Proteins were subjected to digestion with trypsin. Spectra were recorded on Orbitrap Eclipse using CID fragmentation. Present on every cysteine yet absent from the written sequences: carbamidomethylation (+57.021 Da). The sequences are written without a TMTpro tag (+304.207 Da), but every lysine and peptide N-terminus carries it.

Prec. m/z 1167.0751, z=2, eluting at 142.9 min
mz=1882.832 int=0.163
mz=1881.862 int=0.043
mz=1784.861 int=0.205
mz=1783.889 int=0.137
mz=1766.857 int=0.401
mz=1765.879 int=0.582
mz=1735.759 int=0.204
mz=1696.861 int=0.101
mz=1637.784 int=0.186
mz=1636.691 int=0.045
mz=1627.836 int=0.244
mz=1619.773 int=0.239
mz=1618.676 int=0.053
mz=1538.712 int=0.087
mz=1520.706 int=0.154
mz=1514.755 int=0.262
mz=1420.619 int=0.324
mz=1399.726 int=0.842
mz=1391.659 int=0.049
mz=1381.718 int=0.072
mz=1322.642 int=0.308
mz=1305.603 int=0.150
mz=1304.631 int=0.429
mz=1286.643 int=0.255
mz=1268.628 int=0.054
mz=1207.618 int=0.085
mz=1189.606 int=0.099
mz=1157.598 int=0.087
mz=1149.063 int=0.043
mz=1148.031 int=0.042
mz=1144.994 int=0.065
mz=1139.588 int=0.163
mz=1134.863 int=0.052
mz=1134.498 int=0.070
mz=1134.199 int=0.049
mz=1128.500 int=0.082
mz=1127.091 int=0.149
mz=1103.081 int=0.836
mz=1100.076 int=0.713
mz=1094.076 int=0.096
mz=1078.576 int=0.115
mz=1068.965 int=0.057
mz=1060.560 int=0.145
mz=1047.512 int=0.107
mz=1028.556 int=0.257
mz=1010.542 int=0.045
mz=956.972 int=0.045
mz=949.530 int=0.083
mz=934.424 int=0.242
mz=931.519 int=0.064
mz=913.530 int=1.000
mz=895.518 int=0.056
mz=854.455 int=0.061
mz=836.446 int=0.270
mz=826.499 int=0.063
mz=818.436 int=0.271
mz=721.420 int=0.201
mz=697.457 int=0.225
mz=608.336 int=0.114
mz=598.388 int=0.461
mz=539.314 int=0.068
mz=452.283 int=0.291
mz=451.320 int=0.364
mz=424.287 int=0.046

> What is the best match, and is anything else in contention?
FSS[Phospho]LDLEEDSEVFK
Posterior probability: 98%

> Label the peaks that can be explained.
y1 = 451.320, y2 = 598.388, y3 = 697.457, y4 = 826.499, y5 = 913.530, y6 = 1028.556, y7 = 1157.598, y8 = 1286.643, y9 = 1399.726, y10 = 1514.755, y11 = 1627.836, y13 = 1881.862, b1 = 452.283, b2 = 539.314, b5 = 934.424, b6 = 1047.512, b8 = 1305.603, b9 = 1420.619, b11 = 1636.691, b12 = 1735.759, b13 = 1882.832, y5-H2O = 895.518, y6-H2O = 1010.542, y7-H2O = 1139.588, y8-H2O = 1268.628, y9-H2O = 1381.718, y12-H3PO4 = 1696.861, y13-H3PO4 = 1783.889, b3-H3PO4 = 608.336, b4-H3PO4 = 721.420, b5-H3PO4 = 836.446, b6-H3PO4 = 949.530, b7-H3PO4 = 1078.576, b8-H3PO4 = 1207.618, b9-H3PO4 = 1322.642, b11-H3PO4 = 1538.712, b11-H2O = 1618.676, b12-H3PO4 = 1637.784, b13-H3PO4 = 1784.861, a1 = 424.287

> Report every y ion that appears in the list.
y1, y2, y3, y4, y5, y6, y7, y8, y9, y10, y11 and y13.